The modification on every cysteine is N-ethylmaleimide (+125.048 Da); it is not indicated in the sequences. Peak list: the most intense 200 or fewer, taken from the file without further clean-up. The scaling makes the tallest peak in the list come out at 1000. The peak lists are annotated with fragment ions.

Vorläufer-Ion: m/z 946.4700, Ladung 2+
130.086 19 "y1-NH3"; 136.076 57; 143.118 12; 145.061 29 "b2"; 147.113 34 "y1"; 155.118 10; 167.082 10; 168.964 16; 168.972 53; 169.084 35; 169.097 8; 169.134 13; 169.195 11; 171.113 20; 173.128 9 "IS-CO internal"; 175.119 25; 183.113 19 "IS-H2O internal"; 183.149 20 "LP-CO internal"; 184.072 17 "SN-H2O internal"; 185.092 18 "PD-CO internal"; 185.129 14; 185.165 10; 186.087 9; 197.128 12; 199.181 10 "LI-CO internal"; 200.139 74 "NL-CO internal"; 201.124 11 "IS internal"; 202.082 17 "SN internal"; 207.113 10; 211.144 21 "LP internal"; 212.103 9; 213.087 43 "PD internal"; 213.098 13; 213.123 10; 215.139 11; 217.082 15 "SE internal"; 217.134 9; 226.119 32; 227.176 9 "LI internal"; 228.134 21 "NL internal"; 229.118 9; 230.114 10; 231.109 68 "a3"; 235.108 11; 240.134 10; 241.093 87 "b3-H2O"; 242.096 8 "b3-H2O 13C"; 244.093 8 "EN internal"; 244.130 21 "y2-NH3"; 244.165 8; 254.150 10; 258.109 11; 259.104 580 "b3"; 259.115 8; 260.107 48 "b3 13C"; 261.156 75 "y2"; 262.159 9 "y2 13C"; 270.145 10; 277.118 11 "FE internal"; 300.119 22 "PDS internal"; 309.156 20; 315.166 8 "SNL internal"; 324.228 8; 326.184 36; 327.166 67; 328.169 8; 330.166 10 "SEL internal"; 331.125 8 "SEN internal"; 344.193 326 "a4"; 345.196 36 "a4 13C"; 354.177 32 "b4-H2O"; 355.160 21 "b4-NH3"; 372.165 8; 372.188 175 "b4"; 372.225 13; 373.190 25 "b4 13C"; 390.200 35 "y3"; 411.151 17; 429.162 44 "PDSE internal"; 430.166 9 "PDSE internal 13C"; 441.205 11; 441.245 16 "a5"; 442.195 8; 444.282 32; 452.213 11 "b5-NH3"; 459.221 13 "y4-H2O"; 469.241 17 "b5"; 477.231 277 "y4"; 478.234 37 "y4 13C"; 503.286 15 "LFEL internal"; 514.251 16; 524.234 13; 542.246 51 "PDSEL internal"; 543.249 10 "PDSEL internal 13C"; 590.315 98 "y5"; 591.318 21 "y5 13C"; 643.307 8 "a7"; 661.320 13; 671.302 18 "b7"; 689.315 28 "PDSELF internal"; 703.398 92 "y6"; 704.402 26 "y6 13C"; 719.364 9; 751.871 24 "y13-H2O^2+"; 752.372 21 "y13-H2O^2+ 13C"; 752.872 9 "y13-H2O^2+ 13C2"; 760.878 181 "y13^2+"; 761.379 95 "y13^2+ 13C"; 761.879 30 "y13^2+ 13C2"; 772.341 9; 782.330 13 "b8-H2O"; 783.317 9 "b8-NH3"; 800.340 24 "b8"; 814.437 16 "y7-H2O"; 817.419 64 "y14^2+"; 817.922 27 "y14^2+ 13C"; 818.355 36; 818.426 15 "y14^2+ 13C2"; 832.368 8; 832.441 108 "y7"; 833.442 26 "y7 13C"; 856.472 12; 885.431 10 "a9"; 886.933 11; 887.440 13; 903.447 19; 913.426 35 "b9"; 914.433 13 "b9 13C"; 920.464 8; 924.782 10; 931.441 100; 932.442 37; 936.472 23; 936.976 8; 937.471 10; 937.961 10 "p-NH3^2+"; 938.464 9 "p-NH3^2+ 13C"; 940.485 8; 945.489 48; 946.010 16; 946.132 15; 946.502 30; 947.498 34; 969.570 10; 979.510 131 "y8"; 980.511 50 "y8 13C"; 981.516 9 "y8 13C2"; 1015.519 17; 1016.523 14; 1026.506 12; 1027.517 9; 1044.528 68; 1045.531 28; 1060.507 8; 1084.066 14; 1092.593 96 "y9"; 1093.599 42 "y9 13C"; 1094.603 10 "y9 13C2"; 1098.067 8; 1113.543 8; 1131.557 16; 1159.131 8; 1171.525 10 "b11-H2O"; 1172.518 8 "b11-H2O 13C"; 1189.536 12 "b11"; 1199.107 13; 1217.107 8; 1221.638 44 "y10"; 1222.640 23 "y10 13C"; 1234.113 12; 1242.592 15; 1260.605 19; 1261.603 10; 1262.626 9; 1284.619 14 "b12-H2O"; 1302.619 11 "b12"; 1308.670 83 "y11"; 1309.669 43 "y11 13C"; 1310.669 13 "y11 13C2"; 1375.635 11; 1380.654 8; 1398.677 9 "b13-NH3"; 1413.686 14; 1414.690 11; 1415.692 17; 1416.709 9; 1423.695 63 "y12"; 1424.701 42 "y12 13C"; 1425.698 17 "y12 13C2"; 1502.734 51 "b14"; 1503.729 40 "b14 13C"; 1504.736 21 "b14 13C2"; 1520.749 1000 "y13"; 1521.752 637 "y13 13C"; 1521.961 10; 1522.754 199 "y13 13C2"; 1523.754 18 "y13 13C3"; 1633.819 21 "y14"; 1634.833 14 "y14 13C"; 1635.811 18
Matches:
1. GSNLPDSELFELISENK: 0.99
Mods: none
Chemical formula: C82H130N20O31
Precursor mass error: +2.3 ppm
Intensity explained: 79%
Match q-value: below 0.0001
Measured neutral mass: 1890.925 Da
Residues whose order the peaks leave open: G1-S2

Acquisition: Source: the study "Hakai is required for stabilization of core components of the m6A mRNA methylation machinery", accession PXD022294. The sample material stems from Drosophila melanogaster. Experimental condition: strain: S2R+; material: cells; genotype: control knockdown (lacZ dsRNA). The digestion used trypsin. Which instrument and fragmentation? Q Exactive Plus and HCD.